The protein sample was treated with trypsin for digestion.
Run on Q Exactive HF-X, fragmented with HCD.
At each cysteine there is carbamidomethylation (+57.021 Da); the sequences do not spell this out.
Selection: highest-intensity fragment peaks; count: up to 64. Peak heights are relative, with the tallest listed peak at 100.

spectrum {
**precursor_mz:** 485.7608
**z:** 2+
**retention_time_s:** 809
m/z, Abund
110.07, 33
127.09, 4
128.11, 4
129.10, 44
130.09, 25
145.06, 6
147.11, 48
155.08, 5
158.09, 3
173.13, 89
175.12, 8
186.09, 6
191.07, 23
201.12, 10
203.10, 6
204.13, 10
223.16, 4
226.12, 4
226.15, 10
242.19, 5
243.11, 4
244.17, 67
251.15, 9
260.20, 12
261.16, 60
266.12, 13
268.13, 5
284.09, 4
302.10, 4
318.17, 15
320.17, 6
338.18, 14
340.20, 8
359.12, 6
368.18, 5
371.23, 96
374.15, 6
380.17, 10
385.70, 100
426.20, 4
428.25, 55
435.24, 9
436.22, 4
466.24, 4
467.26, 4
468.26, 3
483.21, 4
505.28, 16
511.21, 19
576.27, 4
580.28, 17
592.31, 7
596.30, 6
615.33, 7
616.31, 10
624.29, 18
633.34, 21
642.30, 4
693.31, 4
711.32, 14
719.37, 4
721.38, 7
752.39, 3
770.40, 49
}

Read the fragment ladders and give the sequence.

For the precursor at m/z 485.7608 in charge state 2+, the neutral mass is 969.507 Da.

y series, read from the C-terminus, starting from water plus a proton (19.018):
y1 147.11: +128.09 = K
y2 260.20: +113.09 = L/I
y4 505.28: +245.08 = a gap, perhaps M + N
y5 633.34: +128.06 = Q
y6 770.40: +137.06 = H
The last y ion falls 200.11 short of MH+, which corresponds to a gap, perhaps L/I + S, or T + V

Take a proton (1.007) as the start and read the b series from the N-terminus:
b2 201.12: +200.11 = a gap, perhaps L/I + S, or T + V
b3 338.18: +137.06 = H
b4 466.24: +128.06 = Q
b5 580.28: +114.04 = N
b6 711.32: +131.04 = M
Mass difference, last b ion to MH+ minus H2O: 241.18 = a gap, perhaps K + L/I

What the steps support is [gap 200.11]HQNMLK; they leave the rest open. Each L may be isoleucine.

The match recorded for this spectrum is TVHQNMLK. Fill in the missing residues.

TV accounts for the 200.11 gap (calc. 200.116).
Peptide mass: 969.507 Da (calculated).

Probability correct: 99%
Fragment ions: imm H (110.07) | y1-H2O (129.10) | y1-NH3 (130.09) | y1 (147.11) | a2 (173.13) | b2 (201.12) | y2-H2O (242.19) | QN internal (243.11) | y2 (260.20) | HQ internal (266.12) | b3-H2O (320.17) | b3 (338.18) | QNM internal (374.15) | HQN internal (380.17) | y6++ (385.70) | y7++ (435.24) | b4 (466.24) | y4 (505.28) | HQNM internal (511.21) | b5 (580.28) | y5-NH3 (616.31) | y5 (633.34) | b6-H2O (693.31) | b6 (711.32) | y6 (770.40)